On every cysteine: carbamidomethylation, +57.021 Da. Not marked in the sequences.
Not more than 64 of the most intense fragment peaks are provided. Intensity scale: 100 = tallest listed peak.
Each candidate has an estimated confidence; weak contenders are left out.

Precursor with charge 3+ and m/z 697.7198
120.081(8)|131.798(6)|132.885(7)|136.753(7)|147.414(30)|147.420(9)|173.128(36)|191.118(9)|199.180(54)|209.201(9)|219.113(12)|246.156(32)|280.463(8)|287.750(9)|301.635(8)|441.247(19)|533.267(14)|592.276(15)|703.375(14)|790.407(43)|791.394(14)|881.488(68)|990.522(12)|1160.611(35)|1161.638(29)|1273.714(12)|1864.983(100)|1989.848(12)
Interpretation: IIPIDEHIGISISGLTADAR [90%]
Formula: C92H155N25O30 | Calculated monoisotopic mass: 2090.1372 Da | Error: +0.2 ppm | Bonds covered: 7 of 19 | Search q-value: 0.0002 | Neutral mass: 2090.138 Da
Annotation:
246.156  y2
533.267  y5
703.375  y7
790.407  y8
990.522  y10
1273.714  y13
1864.983  y18
199.180  a2
592.276  internal-PIDEH

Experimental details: Species in the dataset: Spodoptera frugiperda and Trichoplusia ni. The sample: strain: High Five; material: cells; extract: tryptic peptides, high pH reversed-phase prefractionated; method: MaxQuant Andromeda peak list, HCD FTMS. Digestion enzyme: trypsin. Charge deconvolution was applied to those fragments whose charge was readable.